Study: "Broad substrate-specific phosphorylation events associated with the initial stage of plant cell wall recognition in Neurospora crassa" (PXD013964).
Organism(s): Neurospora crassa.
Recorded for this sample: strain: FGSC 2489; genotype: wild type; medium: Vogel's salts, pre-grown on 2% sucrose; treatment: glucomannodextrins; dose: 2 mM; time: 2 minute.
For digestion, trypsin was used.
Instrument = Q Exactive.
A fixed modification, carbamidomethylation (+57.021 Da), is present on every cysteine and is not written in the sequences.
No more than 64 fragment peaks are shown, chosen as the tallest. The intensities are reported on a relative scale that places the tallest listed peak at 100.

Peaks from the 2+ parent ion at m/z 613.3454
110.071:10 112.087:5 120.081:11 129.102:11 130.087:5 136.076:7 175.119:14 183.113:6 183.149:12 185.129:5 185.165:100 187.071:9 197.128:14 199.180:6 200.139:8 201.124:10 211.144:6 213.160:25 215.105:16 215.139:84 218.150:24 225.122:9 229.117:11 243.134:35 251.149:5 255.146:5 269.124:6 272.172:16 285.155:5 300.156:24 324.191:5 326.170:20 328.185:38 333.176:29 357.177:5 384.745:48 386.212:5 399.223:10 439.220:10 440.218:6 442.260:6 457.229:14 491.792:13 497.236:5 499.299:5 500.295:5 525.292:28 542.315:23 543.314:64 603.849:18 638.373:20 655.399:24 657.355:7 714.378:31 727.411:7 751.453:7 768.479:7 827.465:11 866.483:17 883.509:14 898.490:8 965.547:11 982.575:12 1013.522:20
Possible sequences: none found